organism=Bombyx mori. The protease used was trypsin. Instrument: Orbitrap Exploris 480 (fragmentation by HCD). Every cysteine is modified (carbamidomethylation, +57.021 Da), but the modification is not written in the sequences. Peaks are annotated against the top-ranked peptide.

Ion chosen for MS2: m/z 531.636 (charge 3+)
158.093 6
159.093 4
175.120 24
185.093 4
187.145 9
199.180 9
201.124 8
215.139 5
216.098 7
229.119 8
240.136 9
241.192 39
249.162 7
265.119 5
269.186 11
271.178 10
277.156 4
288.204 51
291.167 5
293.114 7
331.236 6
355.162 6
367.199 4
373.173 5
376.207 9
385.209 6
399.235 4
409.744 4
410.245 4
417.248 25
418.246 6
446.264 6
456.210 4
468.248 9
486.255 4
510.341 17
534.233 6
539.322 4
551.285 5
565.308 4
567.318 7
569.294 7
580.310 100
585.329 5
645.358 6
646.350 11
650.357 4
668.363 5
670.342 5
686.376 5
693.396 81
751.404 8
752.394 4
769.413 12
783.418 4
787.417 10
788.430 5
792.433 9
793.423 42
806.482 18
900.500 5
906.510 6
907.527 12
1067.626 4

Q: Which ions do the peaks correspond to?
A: 175.120 y1 | 288.204 y2 | 417.248 y3 | 580.310 y4 | 693.396 y5 | 806.482 y6 | 907.527 y7 | 373.173 b3 | 486.255 b4 | 585.329 b5 | 686.376 b6 | 787.417 b7 | 900.500 b8 | 158.093 y1-NH3 | 271.178 y2-NH3 | 399.235 y3-H2O | 240.136 b2-H2O | 355.162 b3-H2O | 468.248 b4-H2O | 567.318 b5-H2O | 668.363 b6-H2O | 769.413 b7-H2O | 385.209 b7-H2O++ | 187.145 internal-TL-CO | 201.124 internal-VT | 215.139 internal-TL | 229.119 internal-DL | 249.162 internal-LY-CO | 265.119 internal-YE-CO | 277.156 internal-LY | 293.114 internal-YE

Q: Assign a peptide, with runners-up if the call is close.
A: EKDLVTTLLYEIR
How sure: very strong, 99%
Also possible: none in contention

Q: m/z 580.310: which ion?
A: The ion observed at m/z 580.310 is y4. It represents the last 4 residues (YEIR), charge 1+.

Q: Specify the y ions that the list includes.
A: y1, y2, y3, y4, y5, y6 and y7.

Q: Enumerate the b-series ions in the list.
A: b3, b4, b5, b6, b7 and b8.

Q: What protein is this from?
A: Chitinase-related protein 1 (BmChiR1, Q9BLI6), residues 279 to 291.